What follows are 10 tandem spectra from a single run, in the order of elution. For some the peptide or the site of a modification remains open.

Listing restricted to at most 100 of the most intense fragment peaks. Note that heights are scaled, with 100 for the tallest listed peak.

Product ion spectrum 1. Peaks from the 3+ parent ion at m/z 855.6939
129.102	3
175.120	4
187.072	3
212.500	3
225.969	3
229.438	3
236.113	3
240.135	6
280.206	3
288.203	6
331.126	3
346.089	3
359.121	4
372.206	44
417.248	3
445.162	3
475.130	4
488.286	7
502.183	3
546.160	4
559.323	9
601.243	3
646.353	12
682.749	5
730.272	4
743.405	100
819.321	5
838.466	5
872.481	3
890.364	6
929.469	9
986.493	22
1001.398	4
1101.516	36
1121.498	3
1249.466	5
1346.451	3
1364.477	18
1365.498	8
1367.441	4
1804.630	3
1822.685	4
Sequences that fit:
1. EKMDDEAAEDDDVDGGEPSAAELR isolated at M+1: very strong, 99%
Modifications: none; Molecular formula: C101H158N28O48S
Matched peaks: 175.120 y1 | 288.203 y2 | 417.248 y3 | 488.286 y4 | 559.323 y5 | 646.353 y6 | 743.405 y7 | 372.206 y7²⁺ | 929.469 y9 | 986.493 y10 | 1101.516 y11 | 819.321 b7 | 890.364 b8 | 1249.466 b11 | 1364.477 b12 | 682.749 b12²⁺ | 240.135 b2-H2O | 730.272 b6-H2O | 1001.398 b9-H2O | 1346.451 b12-H2O | 1804.630 b17-NH3 | 187.072 int GE | 346.089 int DDD | 359.121 int DGGE | 475.130 int EDDD

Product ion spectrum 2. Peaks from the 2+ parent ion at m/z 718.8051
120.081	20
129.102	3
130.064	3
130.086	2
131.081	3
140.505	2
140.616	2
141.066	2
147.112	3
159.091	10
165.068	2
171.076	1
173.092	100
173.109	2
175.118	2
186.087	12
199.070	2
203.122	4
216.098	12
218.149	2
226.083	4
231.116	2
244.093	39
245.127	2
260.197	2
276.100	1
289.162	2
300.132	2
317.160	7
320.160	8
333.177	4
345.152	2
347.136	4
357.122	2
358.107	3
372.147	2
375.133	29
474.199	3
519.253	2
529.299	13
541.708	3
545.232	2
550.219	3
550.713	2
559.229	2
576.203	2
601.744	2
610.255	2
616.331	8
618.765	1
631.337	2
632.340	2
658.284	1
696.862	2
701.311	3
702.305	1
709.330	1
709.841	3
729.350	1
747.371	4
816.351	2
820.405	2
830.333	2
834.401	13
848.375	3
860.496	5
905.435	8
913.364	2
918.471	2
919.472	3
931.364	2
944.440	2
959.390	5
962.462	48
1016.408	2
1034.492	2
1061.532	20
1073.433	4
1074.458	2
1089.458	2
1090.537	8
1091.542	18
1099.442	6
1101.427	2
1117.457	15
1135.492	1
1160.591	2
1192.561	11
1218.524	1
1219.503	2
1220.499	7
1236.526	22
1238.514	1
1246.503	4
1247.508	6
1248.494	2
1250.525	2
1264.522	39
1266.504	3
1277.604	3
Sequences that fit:
1. WDDQREEGTFPG: very strong, 99%
Modifications: none; Molecular formula: C62H85N17O23
Matched peaks: 173.092 y2 | 320.160 y3 | 1135.492 y10 | 1250.525 y11 | 701.311 b5 | 830.333 b6 | 959.390 b7 | 1016.408 b8 | 1117.457 b9 | 559.229 b9²⁺ | 1264.522 b10 | 1099.442 b9-H2O | 550.219 b9-H2O²⁺ | 550.713 b9-NH3²⁺ | 1246.503 b10-H2O | 1247.508 b10-NH3 | 1089.458 a9 | 1236.526 a10 | 120.081 F immonium | 159.091 W immonium

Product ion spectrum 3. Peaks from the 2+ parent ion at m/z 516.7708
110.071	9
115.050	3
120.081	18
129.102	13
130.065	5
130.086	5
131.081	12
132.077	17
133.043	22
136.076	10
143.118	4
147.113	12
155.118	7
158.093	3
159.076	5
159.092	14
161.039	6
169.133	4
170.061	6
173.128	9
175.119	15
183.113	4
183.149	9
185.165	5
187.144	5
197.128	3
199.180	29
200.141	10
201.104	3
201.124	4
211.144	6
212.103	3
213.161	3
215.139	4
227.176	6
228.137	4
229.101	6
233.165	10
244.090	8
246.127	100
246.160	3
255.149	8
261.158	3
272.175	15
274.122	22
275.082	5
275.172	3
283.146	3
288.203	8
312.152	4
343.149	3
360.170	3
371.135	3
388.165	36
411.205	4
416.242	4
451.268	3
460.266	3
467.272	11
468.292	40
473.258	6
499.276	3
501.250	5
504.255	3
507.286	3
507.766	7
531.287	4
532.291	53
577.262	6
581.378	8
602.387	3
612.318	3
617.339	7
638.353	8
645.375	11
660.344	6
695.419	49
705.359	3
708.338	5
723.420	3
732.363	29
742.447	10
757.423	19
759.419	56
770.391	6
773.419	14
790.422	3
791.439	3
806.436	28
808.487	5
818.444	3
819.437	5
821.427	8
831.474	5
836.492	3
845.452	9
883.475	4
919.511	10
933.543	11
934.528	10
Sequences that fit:
1. C(cam)INIPLM(ox)R: strong, 90%
Modifications: carbamidomethylation on C1 and oxidation on M7; Molecular formula: C43H77N13O12S2
Matched peaks: 175.119 y1 | 532.291 y4 | 645.375 y5 | 759.419 y6 | 274.122 b2 | 388.165 b3 | 501.250 b4 | 158.093 y1-NH3 | 468.292 y4-CH4SO | 581.378 y5-CH4SO | 695.419 y6-CH4SO | 371.135 b3-NH3 | 133.043 a1 | 246.127 a2 | 360.170 a3 | 507.766 p-H2O²⁺

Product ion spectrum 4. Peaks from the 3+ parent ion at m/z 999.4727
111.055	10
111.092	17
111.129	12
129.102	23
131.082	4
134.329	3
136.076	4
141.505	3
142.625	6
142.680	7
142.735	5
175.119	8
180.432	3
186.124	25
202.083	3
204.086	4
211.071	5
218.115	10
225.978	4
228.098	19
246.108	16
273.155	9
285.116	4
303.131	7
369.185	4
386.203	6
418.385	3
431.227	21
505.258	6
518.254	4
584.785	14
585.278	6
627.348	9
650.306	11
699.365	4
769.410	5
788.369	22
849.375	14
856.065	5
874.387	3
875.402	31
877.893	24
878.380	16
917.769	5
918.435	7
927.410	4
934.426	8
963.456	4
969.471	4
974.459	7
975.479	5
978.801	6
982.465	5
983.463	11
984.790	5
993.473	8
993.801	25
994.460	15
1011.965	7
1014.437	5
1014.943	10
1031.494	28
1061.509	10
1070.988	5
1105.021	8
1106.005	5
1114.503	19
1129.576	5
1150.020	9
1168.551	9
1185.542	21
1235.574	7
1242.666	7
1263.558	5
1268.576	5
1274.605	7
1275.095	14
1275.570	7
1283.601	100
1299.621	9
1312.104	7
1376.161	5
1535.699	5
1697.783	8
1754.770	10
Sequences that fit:
1. (cam)-TSGKPVAASLC(cam)IGPEGDMHGVSPGEC(cam)AVR: weak, 50%
Matched peaks: 175.119 y1 | 505.258 y4 | 788.369 y7 | 875.402 y8 | 974.459 y9 | 1031.494 y10 | 1168.551 y11 | 584.785 y11²⁺ | 650.306 y12²⁺ | 849.375 y16²⁺ | 1754.770 y17 | 877.893 y17²⁺ | 934.426 y18²⁺ | 1014.437 y19²⁺ | 1070.988 y20²⁺ | 1114.503 y21²⁺ | 1150.020 y22²⁺ | 1185.542 y23²⁺ | 1283.601 y25²⁺ | 1376.161 y27²⁺ | 917.769 y27³⁺ | 246.108 b2 | 303.131 b3 | 431.227 b4 | 627.348 b6 | 769.410 b8 | 1129.576 b11 | 1242.666 b12 | 983.463 b19²⁺ | 1011.965 b20²⁺ | 1061.509 b21²⁺ | 1105.021 b22²⁺ | 1106.005 y21-NH3²⁺ | 1274.605 y25-H2O²⁺ | 1275.095 y25-NH3²⁺ | 228.098 b2-H2O | 285.116 b3-H2O | 131.082 a1 | 218.115 a2 | 993.473 p-H2O³⁺ | 993.801 p-NH3³⁺ | 186.124 int GK | 273.155 int SGK | 1014.943 y19²⁺ M+1

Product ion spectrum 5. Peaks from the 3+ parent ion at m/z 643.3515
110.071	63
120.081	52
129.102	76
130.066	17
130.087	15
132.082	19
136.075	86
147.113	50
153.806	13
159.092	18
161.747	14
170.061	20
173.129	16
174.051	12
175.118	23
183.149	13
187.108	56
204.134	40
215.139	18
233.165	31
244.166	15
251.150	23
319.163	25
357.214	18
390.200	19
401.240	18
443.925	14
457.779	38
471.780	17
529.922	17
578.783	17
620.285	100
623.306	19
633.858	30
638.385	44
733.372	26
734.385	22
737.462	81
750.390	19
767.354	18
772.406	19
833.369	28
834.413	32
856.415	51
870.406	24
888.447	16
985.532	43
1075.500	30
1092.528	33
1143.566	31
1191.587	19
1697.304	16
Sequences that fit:
1. DKLPLAVVGSNTITEAN(deam)GK: very strong, 99%
Modifications: deamidation on N17; Molecular formula: C83H142N22O30
Matched peaks: 147.113 y1 | 204.134 y2 | 319.163 y3 | 390.200 y4 | 620.285 y6 | 733.372 y7 | 834.413 y8 | 1092.528 y11 | 1191.587 y12 | 357.214 b3 | 638.385 b6 | 737.462 b7 | 129.102 y1-H2O | 130.087 y1-NH3 | 187.108 y2-NH3 | 1075.500 y11-NH3

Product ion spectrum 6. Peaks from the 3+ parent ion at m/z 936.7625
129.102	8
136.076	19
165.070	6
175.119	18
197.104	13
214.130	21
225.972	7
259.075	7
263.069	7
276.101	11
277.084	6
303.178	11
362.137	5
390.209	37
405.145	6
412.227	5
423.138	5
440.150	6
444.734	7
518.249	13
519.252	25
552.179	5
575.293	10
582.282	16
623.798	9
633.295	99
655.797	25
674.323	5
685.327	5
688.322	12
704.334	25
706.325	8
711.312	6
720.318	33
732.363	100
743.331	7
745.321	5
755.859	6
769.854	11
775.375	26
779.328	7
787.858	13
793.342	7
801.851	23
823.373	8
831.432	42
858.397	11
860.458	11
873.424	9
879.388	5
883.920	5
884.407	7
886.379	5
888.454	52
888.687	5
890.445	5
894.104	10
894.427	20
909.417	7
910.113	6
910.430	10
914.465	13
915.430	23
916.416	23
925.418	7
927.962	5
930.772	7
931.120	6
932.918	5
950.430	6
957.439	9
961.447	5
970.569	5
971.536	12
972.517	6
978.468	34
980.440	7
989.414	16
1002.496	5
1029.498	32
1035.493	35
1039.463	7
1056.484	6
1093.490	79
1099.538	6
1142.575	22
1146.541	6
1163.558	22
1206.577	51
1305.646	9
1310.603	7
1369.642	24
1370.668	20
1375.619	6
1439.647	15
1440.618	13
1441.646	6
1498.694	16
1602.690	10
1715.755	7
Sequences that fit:
1. GRPTYEALM(diox)QMEYLDM(ox)VVNESQR: moderate, 70%
2. GRPTYEALMQM(diox)EYLDM(ox)VVNESQR: very weak, 20%
Positional isomers that this scan does not fully resolve.
Matched peaks under the best match: 175.119 y1 | 303.178 y2 | 390.209 y3 | 519.252 y4 | 633.295 y5 | 732.363 y6 | 831.432 y7 | 978.468 y8 | 1093.490 y9 | 1206.577 y10 | 1369.642 y11 | 685.327 y11²⁺ | 1498.694 y12 | 879.388 y14²⁺ | 214.130 b2 | 412.227 b4 | 575.293 b5 | 704.334 b6 | 775.375 b7 | 888.454 b8 | 444.734 b8²⁺ | 655.797 b11²⁺ | 720.318 b12²⁺ | 1602.690 b13 | 801.851 b13²⁺ | 858.397 b14²⁺ | 989.414 b16²⁺ | 914.465 y8-CH4SO | 961.447 y8-NH3 | 1029.498 y9-CH4SO | 1142.575 y10-CH4SO | 1305.646 y11-CH4SO | 197.104 b2-NH3 | 711.312 b12-H2O²⁺ | 793.342 b13-NH3²⁺ | 860.458 a8 | 915.430 p-CH4SO³⁺ | 263.069 int DM(ox) | 362.137 int DM(ox)V | 423.138 int M(diox)QM | 552.179 int M(diox)QME | 136.076 Y immonium

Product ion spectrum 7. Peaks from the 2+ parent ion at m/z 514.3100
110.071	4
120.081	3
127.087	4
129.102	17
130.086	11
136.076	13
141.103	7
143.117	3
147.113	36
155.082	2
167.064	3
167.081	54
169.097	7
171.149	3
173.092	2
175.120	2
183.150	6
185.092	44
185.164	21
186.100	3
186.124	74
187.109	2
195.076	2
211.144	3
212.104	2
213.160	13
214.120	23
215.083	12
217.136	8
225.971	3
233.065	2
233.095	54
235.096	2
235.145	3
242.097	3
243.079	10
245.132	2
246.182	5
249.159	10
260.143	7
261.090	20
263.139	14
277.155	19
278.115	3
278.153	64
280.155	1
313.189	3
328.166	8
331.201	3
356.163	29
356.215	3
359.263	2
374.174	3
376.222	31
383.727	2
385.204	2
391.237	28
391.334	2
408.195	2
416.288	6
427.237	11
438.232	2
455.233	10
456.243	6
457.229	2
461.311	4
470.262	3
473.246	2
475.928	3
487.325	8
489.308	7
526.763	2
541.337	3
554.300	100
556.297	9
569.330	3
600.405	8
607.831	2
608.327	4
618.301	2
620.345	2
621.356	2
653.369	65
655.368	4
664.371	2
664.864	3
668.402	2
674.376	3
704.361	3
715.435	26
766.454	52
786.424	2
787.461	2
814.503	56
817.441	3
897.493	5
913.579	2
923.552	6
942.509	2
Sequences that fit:
1. NVVDIAGLVK: very strong, 99%
Modifications: none; Molecular formula: C46H82N12O14
Matched peaks: 147.113 y1 | 246.182 y2 | 359.263 y3 | 416.288 y4 | 487.325 y5 | 600.405 y6 | 715.435 y7 | 814.503 y8 | 913.579 y9 | 214.120 b2 | 313.189 b3 | 129.102 y1-H2O | 130.086 y1-NH3 | 186.124 a2

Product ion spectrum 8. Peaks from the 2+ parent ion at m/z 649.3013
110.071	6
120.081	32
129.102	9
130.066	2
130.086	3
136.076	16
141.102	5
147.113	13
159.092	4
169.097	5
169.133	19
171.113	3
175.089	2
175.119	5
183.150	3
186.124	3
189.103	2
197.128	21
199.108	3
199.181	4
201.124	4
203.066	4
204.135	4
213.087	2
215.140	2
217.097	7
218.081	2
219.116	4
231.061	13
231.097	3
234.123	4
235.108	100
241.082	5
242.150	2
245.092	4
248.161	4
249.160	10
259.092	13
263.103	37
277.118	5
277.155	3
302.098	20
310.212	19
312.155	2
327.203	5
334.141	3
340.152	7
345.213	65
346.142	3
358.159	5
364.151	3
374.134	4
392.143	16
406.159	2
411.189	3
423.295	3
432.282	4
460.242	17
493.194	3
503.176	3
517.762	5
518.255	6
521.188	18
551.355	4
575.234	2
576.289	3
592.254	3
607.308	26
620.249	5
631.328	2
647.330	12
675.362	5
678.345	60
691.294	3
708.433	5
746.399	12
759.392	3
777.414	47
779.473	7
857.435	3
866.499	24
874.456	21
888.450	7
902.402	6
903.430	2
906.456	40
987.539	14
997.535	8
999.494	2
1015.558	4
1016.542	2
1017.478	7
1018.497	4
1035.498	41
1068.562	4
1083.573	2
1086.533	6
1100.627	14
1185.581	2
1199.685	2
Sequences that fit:
1. N(deam)FEEVAFDPTK: very strong, 99%
Modifications: deamidation on N1; Molecular formula: C59H84N12O21
Matched peaks: 147.113 y1 | 248.161 y2 | 345.213 y3 | 460.242 y4 | 607.308 y5 | 678.345 y6 | 777.414 y7 | 906.456 y8 | 1035.498 y9 | 518.255 y9²⁺ | 263.103 b2 | 392.143 b3 | 521.188 b4 | 691.294 b6 | 129.102 y1-H2O | 130.086 y1-NH3 | 327.203 y3-H2O | 888.450 y8-H2O | 245.092 b2-H2O | 374.134 b3-H2O | 503.176 b4-H2O | 235.108 a2 | 364.151 a3 | 493.194 a4 | 171.113 int VA | 199.108 int PT | 213.087 int DP | 231.097 int EE-CO | 241.082 int EE-H2O | 259.092 int EE | 277.118 int FE | 334.141 int AFD | 340.152 int EEV-H2O | 358.159 int EEV | 406.159 int FEE | 120.081 F immonium

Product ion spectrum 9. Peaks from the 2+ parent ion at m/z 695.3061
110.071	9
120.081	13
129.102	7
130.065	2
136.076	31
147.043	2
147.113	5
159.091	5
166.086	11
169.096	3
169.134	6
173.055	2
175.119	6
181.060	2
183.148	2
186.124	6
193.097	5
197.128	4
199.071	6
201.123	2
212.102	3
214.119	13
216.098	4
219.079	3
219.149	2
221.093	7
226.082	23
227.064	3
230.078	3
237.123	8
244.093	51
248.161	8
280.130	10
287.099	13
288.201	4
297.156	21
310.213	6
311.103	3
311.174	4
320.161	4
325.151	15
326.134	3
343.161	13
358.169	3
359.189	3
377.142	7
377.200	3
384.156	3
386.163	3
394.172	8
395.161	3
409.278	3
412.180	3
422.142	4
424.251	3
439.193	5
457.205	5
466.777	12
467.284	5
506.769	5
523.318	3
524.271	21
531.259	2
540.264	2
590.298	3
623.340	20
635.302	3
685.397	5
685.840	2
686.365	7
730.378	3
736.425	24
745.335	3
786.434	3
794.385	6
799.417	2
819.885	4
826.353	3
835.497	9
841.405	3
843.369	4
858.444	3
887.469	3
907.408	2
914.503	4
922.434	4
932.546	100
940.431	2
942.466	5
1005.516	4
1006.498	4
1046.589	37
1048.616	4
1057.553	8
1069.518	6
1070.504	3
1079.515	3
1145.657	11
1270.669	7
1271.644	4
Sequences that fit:
1. DGNVSLQEYM(ox)AF: weak, 60%
Matched peaks: 166.086 y1 | 237.123 y2 | 384.156 y3 | 173.055 b2 | 287.099 b3 | 386.163 b4 | 843.369 b8 | 940.431 y8-CH4SO | 826.353 b8-NH3 | 358.169 a4 | 120.081 F immonium | 136.076 Y immonium

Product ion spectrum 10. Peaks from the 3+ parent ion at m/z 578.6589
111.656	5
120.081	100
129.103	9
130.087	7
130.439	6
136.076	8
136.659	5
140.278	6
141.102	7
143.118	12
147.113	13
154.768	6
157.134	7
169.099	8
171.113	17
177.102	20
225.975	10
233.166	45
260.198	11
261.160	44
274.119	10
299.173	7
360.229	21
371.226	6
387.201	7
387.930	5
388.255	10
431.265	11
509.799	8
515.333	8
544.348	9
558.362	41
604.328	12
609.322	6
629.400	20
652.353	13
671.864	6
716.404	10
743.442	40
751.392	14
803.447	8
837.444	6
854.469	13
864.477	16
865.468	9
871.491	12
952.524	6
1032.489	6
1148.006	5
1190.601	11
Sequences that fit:
1. LFVALN(deam)GFQNAGIQLK: strong, 95%
Modifications: deamidation on N6; Molecular formula: C81H128N20O22
Matched peaks: 147.113 y1 | 260.198 y2 | 388.255 y3 | 558.362 y5 | 629.400 y6 | 743.442 y7 | 871.491 y8 | 652.353 y12²⁺ | 261.160 b2 | 360.229 b3 | 431.265 b4 | 544.348 b5 | 716.404 b7 | 129.103 y1-H2O | 130.087 y1-NH3 | 371.226 y3-NH3 | 854.469 y8-NH3 | 233.166 a2 | 143.118 int VA-CO | 171.113 int VA | 299.173 int GIQ | 120.081 F immonium

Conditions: The sample is from Scophthalmus maximus. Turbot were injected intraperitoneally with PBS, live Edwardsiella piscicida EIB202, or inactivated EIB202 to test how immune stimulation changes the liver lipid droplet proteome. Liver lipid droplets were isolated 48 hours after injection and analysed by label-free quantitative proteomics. Liver homogenised in sucrose buffer, lipid droplets purified by ultracentrifugation and washing, proteins extracted; 4D label-free LC-MS/MS on Q Exactive HF. Recorded for this sample: material: liver lipid droplets; time: 48 hours post-injection; treatment: PBS injection (control). Cleavage enzyme: trypsin. Mass spectrometer Q Exactive HF, fragmentation HCD.